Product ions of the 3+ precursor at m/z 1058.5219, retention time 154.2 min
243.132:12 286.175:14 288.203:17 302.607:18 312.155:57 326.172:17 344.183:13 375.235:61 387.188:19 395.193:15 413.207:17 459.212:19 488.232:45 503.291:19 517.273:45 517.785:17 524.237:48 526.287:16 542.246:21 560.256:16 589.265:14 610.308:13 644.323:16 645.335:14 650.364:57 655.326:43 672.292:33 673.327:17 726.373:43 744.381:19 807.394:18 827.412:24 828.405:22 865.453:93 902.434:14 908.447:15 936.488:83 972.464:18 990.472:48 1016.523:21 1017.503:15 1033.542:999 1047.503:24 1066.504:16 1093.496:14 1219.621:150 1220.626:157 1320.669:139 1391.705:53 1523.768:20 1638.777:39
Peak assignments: 288.203: y2+, 375.235: y3+, 503.291: y4+, 650.364: y5+, 865.453: y7+, 936.488: y8+, 1033.542: y9+, 517.273: y9++, 1219.621: y10+, 610.308: y10++, 1320.669: y11+, 1391.705: y12+, 459.212: b4+, 560.256: b5+, 744.381: b7+, 1016.523: y9-NH3+, 312.155: b3-H2O+, 542.246: b5-H2O+, 655.326: b6-H2O+, 726.373: b7-H2O+, 827.412: b8-H2O+, 990.472: b9-H2O+, 1047.503: b10-H2O+, 243.132: int(LE), 286.175: int(TLA), 326.172: int(LET-H2O), 344.183: int(LET), 387.188: int(TGLD), 1220.626: y10+ isotope
Assignment: ESLETLATYGVTTGLDMATWPASQFQSLR
Chance of being right: 0.90
Runners-up: none
Chemical formula: C140H217N35O47S
Calculated monoisotopic mass: 3172.5387 Da
Share of listed intensity explained: 83%
Protein match: Amidohydrolase (DC432_14890, A0A2T7VZK8)
Protein positions: 76-104
Observed mass: 3172.544 Da
Stretches of unproven order: E1-E4, L6-A7, T8-M17, S23-Q24, L28-R29

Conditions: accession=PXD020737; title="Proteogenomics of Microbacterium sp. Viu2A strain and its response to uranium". Species: Microbacterium sp. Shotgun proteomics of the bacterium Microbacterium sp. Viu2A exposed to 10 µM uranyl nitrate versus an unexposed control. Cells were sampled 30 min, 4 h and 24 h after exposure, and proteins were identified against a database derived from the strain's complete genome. Recorded for this sample: strain: Viu2A. The proteins underwent trypsin digestion. Instrument used: Q Exactive HF.